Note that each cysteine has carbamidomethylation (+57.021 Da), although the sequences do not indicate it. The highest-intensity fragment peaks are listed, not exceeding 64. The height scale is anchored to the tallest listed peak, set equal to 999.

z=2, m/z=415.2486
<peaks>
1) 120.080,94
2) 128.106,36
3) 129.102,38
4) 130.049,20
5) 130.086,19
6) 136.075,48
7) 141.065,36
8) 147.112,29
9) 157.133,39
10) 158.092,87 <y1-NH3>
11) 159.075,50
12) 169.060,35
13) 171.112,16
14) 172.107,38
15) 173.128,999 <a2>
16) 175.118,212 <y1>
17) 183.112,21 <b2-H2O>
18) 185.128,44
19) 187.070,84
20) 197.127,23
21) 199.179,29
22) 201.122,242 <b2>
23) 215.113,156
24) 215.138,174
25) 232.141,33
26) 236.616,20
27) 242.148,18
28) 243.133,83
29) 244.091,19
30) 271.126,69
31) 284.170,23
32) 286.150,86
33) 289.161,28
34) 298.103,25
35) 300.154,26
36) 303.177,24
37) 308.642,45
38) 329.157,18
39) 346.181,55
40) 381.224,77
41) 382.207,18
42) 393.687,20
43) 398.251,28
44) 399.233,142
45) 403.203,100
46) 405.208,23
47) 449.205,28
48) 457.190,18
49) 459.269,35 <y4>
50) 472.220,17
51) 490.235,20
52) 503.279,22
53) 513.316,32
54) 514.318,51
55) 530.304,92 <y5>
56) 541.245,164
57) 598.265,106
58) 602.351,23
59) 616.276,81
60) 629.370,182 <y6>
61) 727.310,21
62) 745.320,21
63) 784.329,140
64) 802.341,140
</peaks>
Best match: SIVANAVR
Match probability: 90%
Alternative assignments: -
Chemical formula: C35H64N12O11
Monoisotopic mass: 828.4818 Da
Error: +1.1 ppm
Intensity explained: 39%
Cleavages seen: 4 of 7
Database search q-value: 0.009
Protein: Pre-mRNA-processing factor 6 (prp-6, Q9GRZ2)
Organism: Caenorhabditis elegans
Precursor neutral mass: 828.483 Da
Order not fixed by the main ion series: S1-I2, N5-V7

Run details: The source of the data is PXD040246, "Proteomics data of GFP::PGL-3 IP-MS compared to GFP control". Species: Caenorhabditis elegans. Digestion of the proteins employed trypsin. Acquisition details: instrument Orbitrap Exploris 480, fragmentation HCD.